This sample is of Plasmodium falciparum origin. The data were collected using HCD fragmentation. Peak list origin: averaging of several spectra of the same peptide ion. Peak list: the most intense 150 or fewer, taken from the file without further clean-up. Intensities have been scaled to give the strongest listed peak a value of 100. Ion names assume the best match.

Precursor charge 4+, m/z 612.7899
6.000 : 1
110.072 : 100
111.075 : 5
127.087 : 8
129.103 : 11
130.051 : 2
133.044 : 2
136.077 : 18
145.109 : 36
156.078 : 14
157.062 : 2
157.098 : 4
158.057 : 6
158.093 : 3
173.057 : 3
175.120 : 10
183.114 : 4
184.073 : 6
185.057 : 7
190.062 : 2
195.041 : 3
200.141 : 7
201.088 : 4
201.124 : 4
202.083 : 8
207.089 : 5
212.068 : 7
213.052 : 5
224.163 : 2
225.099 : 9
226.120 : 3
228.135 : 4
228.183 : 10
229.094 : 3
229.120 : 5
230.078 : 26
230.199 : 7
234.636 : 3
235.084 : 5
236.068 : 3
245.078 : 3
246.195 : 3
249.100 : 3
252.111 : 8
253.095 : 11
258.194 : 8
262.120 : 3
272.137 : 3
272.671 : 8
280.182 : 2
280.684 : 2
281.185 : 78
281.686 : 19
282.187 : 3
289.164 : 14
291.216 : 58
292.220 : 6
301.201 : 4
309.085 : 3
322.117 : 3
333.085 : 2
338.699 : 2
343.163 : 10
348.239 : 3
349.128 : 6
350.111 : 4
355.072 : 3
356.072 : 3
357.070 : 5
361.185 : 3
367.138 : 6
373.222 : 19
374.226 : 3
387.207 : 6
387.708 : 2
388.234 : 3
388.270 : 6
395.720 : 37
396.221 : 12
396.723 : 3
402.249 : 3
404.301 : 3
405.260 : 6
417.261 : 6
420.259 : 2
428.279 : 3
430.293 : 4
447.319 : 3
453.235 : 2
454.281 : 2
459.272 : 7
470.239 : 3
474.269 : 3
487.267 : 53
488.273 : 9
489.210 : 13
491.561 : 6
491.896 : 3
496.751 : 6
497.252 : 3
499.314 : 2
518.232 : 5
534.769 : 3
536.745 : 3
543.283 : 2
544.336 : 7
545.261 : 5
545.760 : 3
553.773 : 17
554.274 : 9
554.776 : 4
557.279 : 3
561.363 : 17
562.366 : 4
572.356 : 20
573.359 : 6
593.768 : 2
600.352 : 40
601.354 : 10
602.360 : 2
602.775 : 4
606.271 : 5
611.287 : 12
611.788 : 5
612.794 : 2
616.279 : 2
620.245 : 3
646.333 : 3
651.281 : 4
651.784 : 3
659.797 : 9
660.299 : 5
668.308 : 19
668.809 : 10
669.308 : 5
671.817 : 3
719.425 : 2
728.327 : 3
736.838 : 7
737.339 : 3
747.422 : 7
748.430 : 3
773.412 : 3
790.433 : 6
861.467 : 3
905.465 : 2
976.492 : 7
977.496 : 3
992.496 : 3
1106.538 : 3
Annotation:
y1 291.216
y2 447.319
y2 2+ 224.163
y3 561.363
y3 2+ 281.185
y4 2+ 338.699
y5 790.433
y5 2+ 395.720
y6 905.465
y6 2+ 453.235
y7 992.496
y7 2+ 496.751
y8 1106.538
y8 2+ 553.773
y10 2+ 668.308
y11 2+ 736.838
y11 3+ 491.561
b1 258.194
b2 373.222
b3 487.267
b4 600.352
b5 747.422
b6 861.467
b7 976.492
b8 2+ 557.279
b10 2+ 671.817
y2-NH3 430.293
y3-NH3 544.336
y3-NH3 2+ 272.671
y5-NH3 773.412
y5-NH3 2+ 387.207
y8-NH3 2+ 545.261
y9-NH3 2+ 602.775
y10-NH3 2+ 659.797
y11-NH3 2+ 728.327
b3-NH3 470.239
a1 230.199
a3 459.272
a4 572.356
a5 719.425
parent 4+ 612.794
internal NS-H2O 184.073
internal NL-CO 200.141
internal NS 202.083
internal DH-CO 225.099
internal NL 228.135
internal DN 230.078
internal HN 252.111
internal DH 253.095
internal FN 262.120
internal DNL 343.163
internal NDH 367.138
imm(H) 110.072
tag ion 145.109
imm(H) 13C 111.075
y3 2+ 13C 281.686
y3 2+ 13C2 282.187
y1 13C 292.220
b2 13C 374.226
y5-NH3 2+ 13C 387.708
y5 2+ 13C 396.221
y5 2+ 13C2 396.723
b3 13C 488.273
y11 3+ 13C 491.896
y7 2+ 13C 497.252
y8-NH3 2+ 13C 545.760
y8 2+ 13C 554.274
y8 2+ 13C2 554.776
y3 13C 562.366
a4 13C 573.359
b4 13C 601.354
b4 13C2 602.360
y10-NH3 2+ 13C 660.299
y10 2+ 13C 668.809
y10 2+ 13C2 669.308
y11 2+ 13C 737.339
b5 13C 748.430
b7 13C 977.496
Best match: (+144.10)-IDNLFNDHNDNSDNDNRK(+144.10)
Confidence: 99%
Elemental formula: C94[13C]6H154N32[15N]2O38 | Calculated mass: 2447.1305 Da | Intensity explained: 73% | Backbone bonds with an ion: 16 of 17